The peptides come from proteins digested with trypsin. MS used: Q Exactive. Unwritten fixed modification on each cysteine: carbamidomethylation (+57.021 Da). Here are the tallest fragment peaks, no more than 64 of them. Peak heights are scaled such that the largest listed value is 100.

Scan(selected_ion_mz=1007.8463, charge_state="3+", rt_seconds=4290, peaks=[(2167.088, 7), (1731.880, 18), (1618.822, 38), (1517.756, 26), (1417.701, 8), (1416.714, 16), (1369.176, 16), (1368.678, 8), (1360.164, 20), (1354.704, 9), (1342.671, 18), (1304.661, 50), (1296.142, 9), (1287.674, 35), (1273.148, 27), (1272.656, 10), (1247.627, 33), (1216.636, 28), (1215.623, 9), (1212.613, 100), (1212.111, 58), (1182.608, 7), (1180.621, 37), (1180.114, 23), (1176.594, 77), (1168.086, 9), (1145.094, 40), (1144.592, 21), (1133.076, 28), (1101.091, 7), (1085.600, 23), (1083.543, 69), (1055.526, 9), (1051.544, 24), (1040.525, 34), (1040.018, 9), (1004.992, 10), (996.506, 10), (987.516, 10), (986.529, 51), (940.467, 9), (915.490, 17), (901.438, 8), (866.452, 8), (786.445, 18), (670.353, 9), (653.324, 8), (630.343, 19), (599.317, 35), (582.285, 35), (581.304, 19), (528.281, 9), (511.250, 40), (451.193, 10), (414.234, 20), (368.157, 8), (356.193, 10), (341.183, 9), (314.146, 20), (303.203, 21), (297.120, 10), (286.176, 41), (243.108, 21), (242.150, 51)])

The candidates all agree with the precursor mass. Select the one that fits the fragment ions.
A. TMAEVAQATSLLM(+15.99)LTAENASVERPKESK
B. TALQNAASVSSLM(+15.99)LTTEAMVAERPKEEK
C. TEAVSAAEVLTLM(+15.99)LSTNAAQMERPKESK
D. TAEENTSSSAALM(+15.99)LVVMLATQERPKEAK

Pick B, TALQNAASVSSLM(+15.99)LTTEAMVAERPKEEK.

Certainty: confident
Fragment ions: y5 630.343 | y6 786.445 | y7 915.490 | y8 986.529 | y9 1085.600 | y10 1216.636 | y11 1287.674 | y12 1416.714 | y13 1517.756 | y14 1618.822 | y15 1731.880 | y15^2 866.452 | y17^2 996.506 | y18^2 1040.018 | y19^2 1083.543 | y20^2 1133.076 | y21^2 1176.594 | y22^2 1212.111 | y23^2 1247.627 | y24^2 1304.661 | y25^2 1368.678 | b3 286.176 | b4 414.234 | b5 528.281 | b6 599.317 | b7 670.353 | y17-H2O^2 987.516 | y19-CH4SO^2 1051.544 | y21-CH4SO^2 1144.592 | y21-NH3^2 1168.086 | y22-CH4SO^2 1180.114 | y24-CH4SO^2 1272.656 | y24-NH3^2 1296.142 | y25-NH3^2 1360.164 | b5-NH3 511.250 | b6-H2O 581.304 | b6-NH3 582.285 | b7-NH3 653.324 | int LQ 242.150 | int QN 243.108 | int QNA 314.146 | int LQN 356.193 | y21-CH4SO^2 13C 1145.094 | y22-CH4SO^2 13C 1180.621 | y22^2 13C 1212.613 | y24-CH4SO^2 13C 1273.148 | y25^2 13C 1369.176